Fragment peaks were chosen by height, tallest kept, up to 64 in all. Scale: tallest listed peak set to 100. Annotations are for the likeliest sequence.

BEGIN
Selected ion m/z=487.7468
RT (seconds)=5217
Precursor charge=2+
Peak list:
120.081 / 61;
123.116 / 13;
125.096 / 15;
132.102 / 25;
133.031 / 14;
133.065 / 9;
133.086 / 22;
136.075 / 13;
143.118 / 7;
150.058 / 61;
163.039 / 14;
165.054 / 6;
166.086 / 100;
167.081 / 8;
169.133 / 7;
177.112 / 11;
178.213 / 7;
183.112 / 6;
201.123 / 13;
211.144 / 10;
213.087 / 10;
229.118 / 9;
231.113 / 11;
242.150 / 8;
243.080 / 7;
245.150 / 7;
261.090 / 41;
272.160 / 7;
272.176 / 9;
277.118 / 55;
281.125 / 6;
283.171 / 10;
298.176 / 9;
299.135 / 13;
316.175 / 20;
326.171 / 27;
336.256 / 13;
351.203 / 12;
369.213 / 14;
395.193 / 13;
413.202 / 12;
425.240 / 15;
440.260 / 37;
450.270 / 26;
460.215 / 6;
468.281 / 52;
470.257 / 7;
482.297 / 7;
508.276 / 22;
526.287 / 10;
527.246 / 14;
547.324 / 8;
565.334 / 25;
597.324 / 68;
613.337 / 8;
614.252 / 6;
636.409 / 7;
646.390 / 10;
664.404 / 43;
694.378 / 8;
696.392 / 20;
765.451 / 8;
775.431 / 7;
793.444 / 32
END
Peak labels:
y1: 150.058
b2: 213.087
b3: 326.171
b4: 413.202
b5: 526.287
b6: 597.324
b7: 696.392
y2-H2O: 261.090
b4-H2O: 395.193
b5-H2O: 508.276
a3: 298.176
int(SLA): 272.160
int(PISLA): 482.297
Possible sequences:
  DPISLAVEM - 99%
PTMs: none | Calculated monoisotopic mass: 973.4790 Da | Mass error: +0.0 ppm | Bonds covered: 7 of 8 | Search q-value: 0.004 | Source protein: Homeobox-containing protein 1 (HMBOX1, Q6NT76) | Location: 386-394 | Precursor neutral mass: 973.479 Da | Stretches of unproven order: D1-P2

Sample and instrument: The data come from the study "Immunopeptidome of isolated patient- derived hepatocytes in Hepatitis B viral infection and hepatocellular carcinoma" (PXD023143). Organism(s): Homo sapiens. These peptides were analyzed without prior protease digestion. Acquired on Orbitrap Fusion Lumos with HCD.